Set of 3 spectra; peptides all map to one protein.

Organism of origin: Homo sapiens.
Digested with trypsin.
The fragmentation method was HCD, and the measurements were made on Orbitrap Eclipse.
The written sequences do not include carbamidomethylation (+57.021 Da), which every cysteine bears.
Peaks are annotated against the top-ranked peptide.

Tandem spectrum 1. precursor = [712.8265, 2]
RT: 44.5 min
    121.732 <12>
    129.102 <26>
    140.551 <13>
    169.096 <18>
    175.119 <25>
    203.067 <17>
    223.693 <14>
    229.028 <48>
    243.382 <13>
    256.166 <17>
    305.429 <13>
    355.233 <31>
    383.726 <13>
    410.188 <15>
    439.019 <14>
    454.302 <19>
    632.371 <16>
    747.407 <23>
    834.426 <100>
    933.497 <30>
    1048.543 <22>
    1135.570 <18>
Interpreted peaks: 175.119 y(1)+ | 632.371 y(6)+ | 747.407 y(7)+ | 834.426 y(8)+ | 933.497 y(9)+ | 1048.543 y(10)+ | 1135.570 y(11)+ | 203.067 internal-SD
Assignment: SSDSDVSDVSAISR (0.99)

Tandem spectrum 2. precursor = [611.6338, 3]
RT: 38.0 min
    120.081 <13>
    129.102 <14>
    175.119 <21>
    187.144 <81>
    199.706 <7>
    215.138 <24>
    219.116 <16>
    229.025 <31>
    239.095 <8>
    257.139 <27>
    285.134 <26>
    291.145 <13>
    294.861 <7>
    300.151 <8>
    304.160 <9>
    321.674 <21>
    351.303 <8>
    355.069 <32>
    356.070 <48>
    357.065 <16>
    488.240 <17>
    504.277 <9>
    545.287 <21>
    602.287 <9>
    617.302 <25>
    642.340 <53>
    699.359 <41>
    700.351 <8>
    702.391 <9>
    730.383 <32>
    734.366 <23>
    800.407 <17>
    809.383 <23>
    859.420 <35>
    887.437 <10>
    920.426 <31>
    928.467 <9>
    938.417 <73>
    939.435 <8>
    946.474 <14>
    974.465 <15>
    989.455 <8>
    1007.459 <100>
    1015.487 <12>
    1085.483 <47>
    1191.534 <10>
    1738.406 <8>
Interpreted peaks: 175.119 y(1)+ | 545.287 y(4)+ | 642.340 y(5)+ | 321.674 y(5)++ | 699.359 y(6)+ | 800.407 y(7)+ | 887.437 y(8)+ | 974.465 y(9)+ | 617.302 b(6)+ | 730.383 b(7)+ | 859.420 b(8)+ | 300.151 b(6)-H2O++ | 1015.487 b(10)-H2O+ | 702.391 a(7)+
Assignment: RASQSSLESSTGPPCIR (0.99)

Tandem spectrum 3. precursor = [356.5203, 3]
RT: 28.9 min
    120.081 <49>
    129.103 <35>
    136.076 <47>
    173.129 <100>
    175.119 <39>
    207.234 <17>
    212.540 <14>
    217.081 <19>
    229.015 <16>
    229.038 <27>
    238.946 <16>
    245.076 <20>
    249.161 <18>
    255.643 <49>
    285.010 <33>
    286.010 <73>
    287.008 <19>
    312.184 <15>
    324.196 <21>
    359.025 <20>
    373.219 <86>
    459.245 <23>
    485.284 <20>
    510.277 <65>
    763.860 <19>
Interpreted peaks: 175.119 y(1)+ | 373.219 y(3)+ | 510.277 y(4)+ | 255.643 y(4)++ | 312.184 y(5)++ | 173.129 a(2)+ | 217.081 internal-DE-CO | 245.076 internal-DE
Assignment: SLDEIHPTR (0.99)

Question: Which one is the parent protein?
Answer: Regulating synaptic membrane exocytosis protein 1 (RIMS1, Q86UR5).